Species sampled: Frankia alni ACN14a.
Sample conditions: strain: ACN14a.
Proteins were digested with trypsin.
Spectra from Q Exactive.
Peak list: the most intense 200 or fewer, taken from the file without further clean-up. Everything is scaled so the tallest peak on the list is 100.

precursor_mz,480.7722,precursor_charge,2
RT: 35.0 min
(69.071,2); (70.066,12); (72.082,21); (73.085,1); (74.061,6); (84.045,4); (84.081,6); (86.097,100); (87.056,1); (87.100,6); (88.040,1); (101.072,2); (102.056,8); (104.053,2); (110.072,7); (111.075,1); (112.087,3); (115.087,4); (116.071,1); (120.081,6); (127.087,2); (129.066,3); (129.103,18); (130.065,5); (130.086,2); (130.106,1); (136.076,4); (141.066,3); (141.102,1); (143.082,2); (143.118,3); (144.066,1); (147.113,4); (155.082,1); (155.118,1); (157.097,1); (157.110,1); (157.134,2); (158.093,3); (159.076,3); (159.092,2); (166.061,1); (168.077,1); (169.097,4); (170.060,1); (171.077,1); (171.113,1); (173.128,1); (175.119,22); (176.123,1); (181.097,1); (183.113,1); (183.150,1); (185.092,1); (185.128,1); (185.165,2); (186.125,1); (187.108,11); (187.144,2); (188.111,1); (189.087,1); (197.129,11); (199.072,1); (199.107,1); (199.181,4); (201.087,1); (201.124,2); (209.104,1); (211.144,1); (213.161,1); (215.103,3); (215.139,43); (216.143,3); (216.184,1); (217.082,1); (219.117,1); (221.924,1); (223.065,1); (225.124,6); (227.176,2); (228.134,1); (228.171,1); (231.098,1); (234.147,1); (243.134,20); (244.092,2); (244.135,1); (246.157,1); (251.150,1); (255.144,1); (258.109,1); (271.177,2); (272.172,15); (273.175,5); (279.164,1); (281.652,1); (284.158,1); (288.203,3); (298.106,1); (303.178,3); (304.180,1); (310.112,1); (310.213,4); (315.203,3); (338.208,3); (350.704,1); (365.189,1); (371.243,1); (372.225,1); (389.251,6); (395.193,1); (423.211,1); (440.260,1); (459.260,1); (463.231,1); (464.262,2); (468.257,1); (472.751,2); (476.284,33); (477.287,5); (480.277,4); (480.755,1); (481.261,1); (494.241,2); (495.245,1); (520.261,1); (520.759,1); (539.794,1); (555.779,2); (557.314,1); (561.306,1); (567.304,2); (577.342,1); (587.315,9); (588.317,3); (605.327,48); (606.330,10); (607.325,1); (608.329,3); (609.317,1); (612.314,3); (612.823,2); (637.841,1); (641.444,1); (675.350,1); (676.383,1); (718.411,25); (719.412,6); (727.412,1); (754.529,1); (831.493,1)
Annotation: imm. L/I 86.097, y5 605.327, a2 215.139, y4 476.284, y6 718.411, y1 175.119, b2 243.134, y5 13C 606.330, y5-H2O 587.315, a1 102.056, y6 13C 719.412, imm. L/I 13C 87.100, b2-H2O 225.124, y3 389.251, imm. T 74.061, y4 13C 477.287, int(LI-CO) 199.181, imm. E-H2O 84.045, y1-NH3 158.093, y5-H2O 13C 588.317, b3-H2O 338.208, a2 13C 216.143, imm. R-NH3 112.087, y2 288.203, y2-NH3 271.177, int(LI) 227.176, b2 13C 244.135, y4-NH3 459.260, int(ST-H2O) 171.077, int(ST) 189.087, y1 13C 176.123, y6-H2O^2 350.704, int(ES) 217.082, y3-NH3 372.225, y1-H2O 157.110, int(ES-H2O) 199.072, y7 831.493, y3-H2O 371.243
Proposed sequence: ELIESTLR, near certain
PTMs: none
Calculated monoisotopic mass: 959.5288 Da
Matched intensity: 60%
Bond coverage: 7 of 7
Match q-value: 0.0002
Source protein: dTDP-glucose 4,6-dehydratase (strE, Q0RH42)
Protein positions: 63-70
Taxon: Frankia alni
Order not shown by the fragments: none